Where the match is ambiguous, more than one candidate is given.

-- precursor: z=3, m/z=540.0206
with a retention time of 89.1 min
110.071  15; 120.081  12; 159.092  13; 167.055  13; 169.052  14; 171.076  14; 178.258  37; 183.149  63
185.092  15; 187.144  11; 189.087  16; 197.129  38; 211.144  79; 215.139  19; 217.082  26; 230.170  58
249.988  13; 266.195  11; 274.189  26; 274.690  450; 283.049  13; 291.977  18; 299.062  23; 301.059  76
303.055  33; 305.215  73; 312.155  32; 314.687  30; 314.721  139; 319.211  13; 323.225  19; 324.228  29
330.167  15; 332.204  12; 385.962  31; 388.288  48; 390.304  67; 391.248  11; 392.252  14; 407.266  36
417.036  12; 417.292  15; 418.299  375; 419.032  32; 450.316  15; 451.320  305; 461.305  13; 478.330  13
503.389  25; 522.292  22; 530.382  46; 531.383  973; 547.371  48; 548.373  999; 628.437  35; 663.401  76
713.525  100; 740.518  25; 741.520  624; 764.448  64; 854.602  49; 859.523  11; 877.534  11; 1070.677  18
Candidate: [TMTpro]-IIPLLTDPK[TMTpro]
ID confidence: 99%
PTMs: a TMTpro tag on the N-terminus and a TMTpro tag on K9; Molecular formula: C64[13C]14H134N12[15N]4O19; Calculated monoisotopic mass: 1617.0362 Da; Error: +2.3 ppm; Backbone bonds with an ion: 8 of 8; From protein: Epoxide hydrolase 1 (Ephx1, Q9D379); Position in protein: 160-168; Protein's organism: Mus musculus; Order taken from the database: none
Fragment assignments:
y1+ 451.320
y2+ 548.373
y2++ 274.690
y3+ 663.401
y3++ 332.204
y4+ 764.448
y5+ 877.534
b1+ 418.299
b2+ 531.383
b3+ 628.437
b4+ 741.520
b5+ 854.602
b7+ 1070.677
y5-H2O+ 859.523
a1+ 390.304
a2+ 503.389
a4+ 713.525
int(IP-CO) 183.149
int(LT-CO) 187.144
int(TD-CO) 189.087
int(LT-H2O) 197.129
int(IP) 211.144
int(LT) 215.139
int(TD) 217.082
int(LTD-H2O) 312.155
int(IPL) 324.228
int(LTD) 330.167
intact tag 305.215

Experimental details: Sample species: Mus musculus. Sample conditions: material: heart. Digestion protease: trypsin. Instrument: Orbitrap Fusion Lumos (fragmentation by HCD).